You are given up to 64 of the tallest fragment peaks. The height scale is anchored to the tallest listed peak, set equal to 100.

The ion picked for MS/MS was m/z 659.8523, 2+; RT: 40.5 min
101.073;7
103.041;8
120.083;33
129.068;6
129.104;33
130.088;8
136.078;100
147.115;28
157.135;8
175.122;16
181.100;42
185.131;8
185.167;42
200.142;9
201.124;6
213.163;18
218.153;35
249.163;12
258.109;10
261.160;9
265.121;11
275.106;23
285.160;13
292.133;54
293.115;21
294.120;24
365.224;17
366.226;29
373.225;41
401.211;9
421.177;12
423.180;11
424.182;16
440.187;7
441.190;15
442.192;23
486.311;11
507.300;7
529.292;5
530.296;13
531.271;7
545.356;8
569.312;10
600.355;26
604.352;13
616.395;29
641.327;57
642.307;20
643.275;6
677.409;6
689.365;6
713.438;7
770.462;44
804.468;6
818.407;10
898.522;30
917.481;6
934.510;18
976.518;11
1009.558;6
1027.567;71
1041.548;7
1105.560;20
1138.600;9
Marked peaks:
m/z 175.122: y1
m/z 373.225: y3
m/z 486.311: y4
m/z 600.355: y5
m/z 713.438: y6
m/z 770.462: y7
m/z 898.522: y8
m/z 1027.567: y9
m/z 292.133: b2
m/z 421.177: b3
m/z 1009.558: y9-H2O
m/z 1138.600: y10-NH3
m/z 569.312: y10-H2O++
m/z 275.106: b2-NH3
m/z 285.160: int(GIN)
m/z 101.073: Imm-Q
m/z 136.078: Imm-Y
Candidate: YQEQGINLPTR - 0.99
Chemical formula: C57H91N17O19
Theoretical neutral mass: 1317.6677 Da
Share of listed intensity explained: 39%
Cleavages seen: 8 of 10
Species: Carnobacterium divergens
Precursor neutral mass: 1317.690 Da
Residues the ladder does not order: Y1-Q2, P9-T10

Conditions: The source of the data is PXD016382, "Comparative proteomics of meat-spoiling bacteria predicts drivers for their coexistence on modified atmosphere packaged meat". Sample conditions: material: bacterial cells; medium: meat simulation medium; time: exponential growth phase. The digesting enzyme was trypsin. MS/MS on Q Exactive HF-X, fragmentation by HCD.